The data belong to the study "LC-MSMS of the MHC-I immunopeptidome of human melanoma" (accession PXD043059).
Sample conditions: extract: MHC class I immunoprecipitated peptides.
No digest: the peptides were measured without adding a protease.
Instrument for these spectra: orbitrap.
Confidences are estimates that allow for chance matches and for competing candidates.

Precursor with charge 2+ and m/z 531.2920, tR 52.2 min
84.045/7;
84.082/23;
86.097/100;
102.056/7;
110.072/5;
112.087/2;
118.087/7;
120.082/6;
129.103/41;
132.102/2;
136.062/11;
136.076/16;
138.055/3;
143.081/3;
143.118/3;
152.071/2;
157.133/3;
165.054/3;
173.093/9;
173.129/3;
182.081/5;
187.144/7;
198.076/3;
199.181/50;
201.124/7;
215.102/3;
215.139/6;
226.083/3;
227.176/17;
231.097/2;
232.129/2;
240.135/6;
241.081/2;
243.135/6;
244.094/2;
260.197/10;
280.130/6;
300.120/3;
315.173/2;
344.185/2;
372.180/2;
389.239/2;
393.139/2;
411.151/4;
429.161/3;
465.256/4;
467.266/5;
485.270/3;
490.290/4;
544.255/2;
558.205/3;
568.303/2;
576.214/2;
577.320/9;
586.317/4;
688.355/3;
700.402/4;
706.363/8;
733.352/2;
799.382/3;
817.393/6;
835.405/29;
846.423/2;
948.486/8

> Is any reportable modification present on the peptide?
The answer is no.

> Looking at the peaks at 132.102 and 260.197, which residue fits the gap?
The gap is 128.095, which matches lysine (K), residue mass 128.095.

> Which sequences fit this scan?
- ILEESTEKL [secure, 99%]

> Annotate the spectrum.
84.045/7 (imm(E-H2O));
84.082/23 (imm(K-NH3));
86.097/100 (imm(L/I));
102.056/7 (imm(E));
110.072/5 (none);
112.087/2 (none);
118.087/7 (none);
120.082/6 (none);
129.103/41 (none);
132.102/2 (y1);
136.062/11 (none);
136.076/16 (none);
138.055/3 (none);
143.081/3 (none);
143.118/3 (none);
152.071/2 (none);
157.133/3 (none);
165.054/3 (none);
173.093/9 (none);
173.129/3 (none);
182.081/5 (none);
187.144/7 (none);
198.076/3 (none);
199.181/50 (a2);
201.124/7 (none);
215.102/3 (none);
215.139/6 (LE-CO internal);
226.083/3 (none);
227.176/17 (b2);
231.097/2 (TE internal);
232.129/2 (none);
240.135/6 (none);
241.081/2 (none);
243.135/6 (LE internal);
244.094/2 (none);
260.197/10 (y2);
280.130/6 (none);
300.120/3 (none);
315.173/2 (none);
344.185/2 (none);
372.180/2 (LEE internal);
389.239/2 (y3);
393.139/2 (none);
411.151/4 (none);
429.161/3 (none);
465.256/4 (none);
467.266/5 (none);
485.270/3 (none);
490.290/4 (y4);
544.255/2 (none);
558.205/3 (none);
568.303/2 (none);
576.214/2 (none);
577.320/9 (y5);
586.317/4 (none);
688.355/3 (y6-H2O);
700.402/4 (none);
706.363/8 (y6);
733.352/2 (none);
799.382/3 (none);
817.393/6 (y7-H2O);
835.405/29 (y7);
846.423/2 (none);
948.486/8 (y8)

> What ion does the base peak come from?
The peak at m/z 86.097 is assigned to imm(L/I), which represents the immonium ion of leucine or isoleucine.